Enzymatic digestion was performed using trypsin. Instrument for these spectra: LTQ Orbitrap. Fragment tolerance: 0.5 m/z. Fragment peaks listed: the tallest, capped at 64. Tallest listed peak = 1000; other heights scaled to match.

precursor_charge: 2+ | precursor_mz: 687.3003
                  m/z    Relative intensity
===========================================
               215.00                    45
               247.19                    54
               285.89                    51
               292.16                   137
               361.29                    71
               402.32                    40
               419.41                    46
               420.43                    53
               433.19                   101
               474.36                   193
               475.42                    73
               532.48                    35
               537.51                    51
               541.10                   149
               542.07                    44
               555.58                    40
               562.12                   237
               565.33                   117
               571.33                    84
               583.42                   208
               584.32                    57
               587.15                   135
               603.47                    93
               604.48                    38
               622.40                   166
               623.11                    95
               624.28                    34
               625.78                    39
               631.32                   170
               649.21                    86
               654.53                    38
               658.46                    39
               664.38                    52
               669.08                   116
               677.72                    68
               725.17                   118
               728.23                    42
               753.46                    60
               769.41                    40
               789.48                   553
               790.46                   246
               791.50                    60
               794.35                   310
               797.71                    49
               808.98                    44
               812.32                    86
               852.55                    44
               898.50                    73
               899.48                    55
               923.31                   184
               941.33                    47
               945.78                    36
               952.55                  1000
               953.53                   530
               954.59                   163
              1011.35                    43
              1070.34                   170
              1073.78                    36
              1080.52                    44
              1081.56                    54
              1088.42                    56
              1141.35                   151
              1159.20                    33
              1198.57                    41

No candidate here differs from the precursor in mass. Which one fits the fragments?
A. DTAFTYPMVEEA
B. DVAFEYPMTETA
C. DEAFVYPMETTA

(B)
Matched b and y ions stand at 0 for A, 11 for B and 6 for C.

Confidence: confident, 98%
Interpreted peaks:
| m/z | ion |
|---|---|
| 649.21 | y6 |
| 812.32 | y7 |
| 941.33 | y8 |
| 1088.42 | y9 |
| 215.00 | b2 |
| 285.89 | b3 |
| 433.19 | b4 |
| 562.12 | b5 |
| 725.17 | b6 |
| 631.32 | y6-H2O |
| 923.31 | y8-H2O |
| 1070.34 | y9-H2O |
| 1141.35 | y10-H2O |
| 794.35 | a7 or y7-H2O |